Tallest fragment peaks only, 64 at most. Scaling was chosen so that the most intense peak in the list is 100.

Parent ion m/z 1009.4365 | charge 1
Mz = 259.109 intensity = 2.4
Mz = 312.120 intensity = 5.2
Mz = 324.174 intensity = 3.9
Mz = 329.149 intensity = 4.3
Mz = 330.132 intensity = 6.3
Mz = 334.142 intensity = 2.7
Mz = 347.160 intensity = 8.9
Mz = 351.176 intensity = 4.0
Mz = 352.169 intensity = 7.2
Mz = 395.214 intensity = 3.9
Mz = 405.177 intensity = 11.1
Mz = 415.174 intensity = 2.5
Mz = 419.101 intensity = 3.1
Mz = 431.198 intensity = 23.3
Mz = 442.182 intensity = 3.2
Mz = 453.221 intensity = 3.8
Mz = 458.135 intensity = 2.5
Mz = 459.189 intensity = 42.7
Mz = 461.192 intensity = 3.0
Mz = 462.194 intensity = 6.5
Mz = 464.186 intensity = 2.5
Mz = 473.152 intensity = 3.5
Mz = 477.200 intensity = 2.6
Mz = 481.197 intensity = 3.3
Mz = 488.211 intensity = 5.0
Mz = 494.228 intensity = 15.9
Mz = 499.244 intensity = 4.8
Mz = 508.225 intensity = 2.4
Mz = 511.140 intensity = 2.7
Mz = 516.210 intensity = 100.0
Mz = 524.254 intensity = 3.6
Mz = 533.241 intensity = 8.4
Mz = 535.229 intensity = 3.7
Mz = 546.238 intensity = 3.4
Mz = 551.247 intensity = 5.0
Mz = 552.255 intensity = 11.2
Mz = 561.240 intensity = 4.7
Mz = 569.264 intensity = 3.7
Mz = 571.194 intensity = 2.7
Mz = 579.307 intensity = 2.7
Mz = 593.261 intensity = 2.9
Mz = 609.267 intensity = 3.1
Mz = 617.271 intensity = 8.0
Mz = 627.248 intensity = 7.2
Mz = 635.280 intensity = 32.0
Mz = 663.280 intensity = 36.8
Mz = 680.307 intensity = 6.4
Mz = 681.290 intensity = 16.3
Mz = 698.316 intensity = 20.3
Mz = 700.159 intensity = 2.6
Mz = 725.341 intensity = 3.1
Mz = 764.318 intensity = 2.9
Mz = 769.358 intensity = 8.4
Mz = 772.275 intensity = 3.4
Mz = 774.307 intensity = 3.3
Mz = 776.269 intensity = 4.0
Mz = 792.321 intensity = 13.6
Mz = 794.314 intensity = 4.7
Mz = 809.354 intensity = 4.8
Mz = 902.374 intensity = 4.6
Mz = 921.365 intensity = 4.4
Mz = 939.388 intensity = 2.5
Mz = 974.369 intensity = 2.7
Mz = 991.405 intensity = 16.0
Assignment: [-17.0265]-QEAFGFEQA
Reliability: 99%
Other contenders: none close
Calculated monoisotopic mass: 1008.4189 Da
Precursor mass error: +10.3 ppm
Explained intensity: 71%
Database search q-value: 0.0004
Neutral mass: 1008.429 Da
Order not fixed by the main ion series: Q1-E2, Q8-A9
Marked peaks: 312.120 b3 | 329.149 y3-H2O | 334.142 internal GFE | 347.160 y3 | 352.169 internal FGF | 405.177 internal FEQ | 431.198 a4 | 459.189 b4 | 462.194 internal GFEQ | 477.200 y4-NH3 | 488.211 a5 | 494.228 y4 | 516.210 b5 | 533.241 y5-H2O | 551.247 y5 | 635.280 a6 | 663.280 b6 | 680.307 y6-H2O | 681.290 y6-NH3 | 698.316 y6 | 764.318 a7 | 769.358 y7 | 774.307 b7-H2O | 792.321 b7 | 902.374 b8-H2O

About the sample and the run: Sample origin: Homo sapiens. Sample details: material: pancreatic islets; clinical group: non-diabetic donor; treatment: none (untreated); extract: HLA class I-bound peptides (W6/32 immunoprecipitation). Enzyme: none (no digestion step). Spectra were acquired on timsTOF SCP.